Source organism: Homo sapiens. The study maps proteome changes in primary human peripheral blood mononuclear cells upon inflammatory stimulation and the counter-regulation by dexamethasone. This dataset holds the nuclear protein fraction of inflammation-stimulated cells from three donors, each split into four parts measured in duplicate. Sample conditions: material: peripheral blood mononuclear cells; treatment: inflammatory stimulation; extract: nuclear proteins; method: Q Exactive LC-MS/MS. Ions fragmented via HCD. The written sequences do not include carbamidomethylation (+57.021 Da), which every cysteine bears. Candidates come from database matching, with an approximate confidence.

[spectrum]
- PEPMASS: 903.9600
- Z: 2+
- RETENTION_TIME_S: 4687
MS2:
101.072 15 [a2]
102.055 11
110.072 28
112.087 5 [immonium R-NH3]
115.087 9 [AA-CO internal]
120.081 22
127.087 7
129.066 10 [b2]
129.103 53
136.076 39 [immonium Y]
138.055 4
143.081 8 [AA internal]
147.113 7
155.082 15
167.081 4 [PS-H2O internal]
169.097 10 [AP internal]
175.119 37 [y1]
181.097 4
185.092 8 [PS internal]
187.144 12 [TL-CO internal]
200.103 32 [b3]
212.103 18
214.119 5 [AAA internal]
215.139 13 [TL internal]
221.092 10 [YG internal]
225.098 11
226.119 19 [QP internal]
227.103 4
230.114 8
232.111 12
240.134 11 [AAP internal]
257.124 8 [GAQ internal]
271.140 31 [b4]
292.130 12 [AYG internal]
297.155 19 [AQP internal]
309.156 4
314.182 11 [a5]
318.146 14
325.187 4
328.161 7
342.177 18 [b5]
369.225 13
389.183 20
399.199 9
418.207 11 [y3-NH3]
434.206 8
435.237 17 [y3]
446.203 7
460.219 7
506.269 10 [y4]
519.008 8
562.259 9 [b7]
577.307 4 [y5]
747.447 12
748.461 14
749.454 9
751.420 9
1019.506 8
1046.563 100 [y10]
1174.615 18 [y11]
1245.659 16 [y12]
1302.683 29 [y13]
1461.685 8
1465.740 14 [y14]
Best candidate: GAAAAYGAQPSATLAAPYR
ID confidence: 99%
Modifications: none
Elemental formula: C80H123N23O25
Explained intensity: 61%
Cleavages seen: 12 of 18
Species: Homo sapiens
Measured neutral mass: 1805.905 Da